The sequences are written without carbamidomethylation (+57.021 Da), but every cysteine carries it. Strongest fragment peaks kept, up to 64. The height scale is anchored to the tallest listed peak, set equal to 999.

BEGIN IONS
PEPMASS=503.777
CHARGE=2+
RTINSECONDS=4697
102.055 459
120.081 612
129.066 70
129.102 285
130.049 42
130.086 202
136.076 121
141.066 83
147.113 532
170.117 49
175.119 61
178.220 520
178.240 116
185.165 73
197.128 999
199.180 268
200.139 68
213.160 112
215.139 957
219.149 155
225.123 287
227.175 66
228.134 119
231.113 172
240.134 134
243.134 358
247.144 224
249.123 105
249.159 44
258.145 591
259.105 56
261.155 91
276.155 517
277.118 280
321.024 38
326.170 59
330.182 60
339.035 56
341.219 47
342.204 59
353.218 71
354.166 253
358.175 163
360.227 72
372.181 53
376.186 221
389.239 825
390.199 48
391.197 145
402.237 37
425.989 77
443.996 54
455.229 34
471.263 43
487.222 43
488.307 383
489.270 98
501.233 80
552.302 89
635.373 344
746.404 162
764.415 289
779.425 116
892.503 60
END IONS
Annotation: a1 = 102.06; Imm-F = 120.08; y1-H2O = 129.10; y1-NH3 = 130.09; y1 = 147.11; int. VL-CO = 185.17; int. VL = 213.16; a2 = 215.14; int. FV-CO = 219.15; b2-H2O = 225.12; b2 = 243.13; int. FV = 247.14; int. EF-CO = 249.12; y2-H2O = 258.15; int. EF-H2O = 259.11; y2 = 276.16; int. EF = 277.12; int. VLE = 342.20; b3-H2O = 354.17; int. EFV-H2O = 358.18; int. FVL = 360.23; int. EFV = 376.19; y3 = 389.24; int. LEF = 390.20; y4 = 488.31; int. LEFV = 489.27; b4-H2O = 501.23; y5 = 635.37; y6-H2O = 746.40; y6 = 764.42
Sequence: ELEFVLEK (confidence 0.99)
PTMs: none; Molecular formula: C47H75N9O15; Calculated mass: 1005.5383 Da; Precursor neutral mass: 1005.539 Da; Order not shown by the fragments: E1-L2

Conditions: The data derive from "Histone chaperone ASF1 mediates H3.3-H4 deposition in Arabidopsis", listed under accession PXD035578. Sample: Arabidopsis thaliana. Experimental condition: strain: Col-0; method: IP-MS, 140 min gradient, Orbitrap. Enzymatic digestion was performed using trypsin. Fragmentation = HCD.